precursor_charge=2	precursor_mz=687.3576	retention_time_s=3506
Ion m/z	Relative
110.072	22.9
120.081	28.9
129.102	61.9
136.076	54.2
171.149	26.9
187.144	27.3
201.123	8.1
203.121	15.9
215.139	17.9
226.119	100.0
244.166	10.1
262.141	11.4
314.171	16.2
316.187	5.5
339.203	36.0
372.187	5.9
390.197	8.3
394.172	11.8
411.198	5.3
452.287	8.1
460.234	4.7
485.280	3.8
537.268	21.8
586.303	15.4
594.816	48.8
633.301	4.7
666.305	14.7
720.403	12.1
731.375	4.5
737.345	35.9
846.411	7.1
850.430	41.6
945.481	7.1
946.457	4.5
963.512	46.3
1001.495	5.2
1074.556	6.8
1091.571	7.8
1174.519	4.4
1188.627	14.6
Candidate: ANPQLLAEFQDK (prob. 99%)
Molecular formula: C61H96N16O20
Theoretical neutral mass: 1372.6987 Da
Error: +1.4 ppm
Bond coverage: 9 of 11
Precursor neutral mass: 1372.701 Da
Order taken from the database: A1-N2, D11-K12
Ion assignments: 120.081 imm F, 129.102 y1-18, 226.119 internal-PQ, 262.141 y2, 314.171 internal-LAE, 339.203 internal-PQL, 372.187 y3-18, 390.197 y3, 394.172 b4-17, 411.198 b4, 452.287 internal-PQLL, 537.268 y4, 586.303 y10-17^2, 594.816 y10^2, 666.305 y5, 737.345 y6, 850.430 y7, 963.512 y8, 1091.571 y9, 1188.627 y10

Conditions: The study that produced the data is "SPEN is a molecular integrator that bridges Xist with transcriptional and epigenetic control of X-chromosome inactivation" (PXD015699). This one is from Mus musculus. Experimental condition: material: nuclear extract; extract: GFP-trap immunoprecipitate. Proteolysis was carried out with trypsin. Fragmentation: HCD; instrument: Q Exactive HF-X.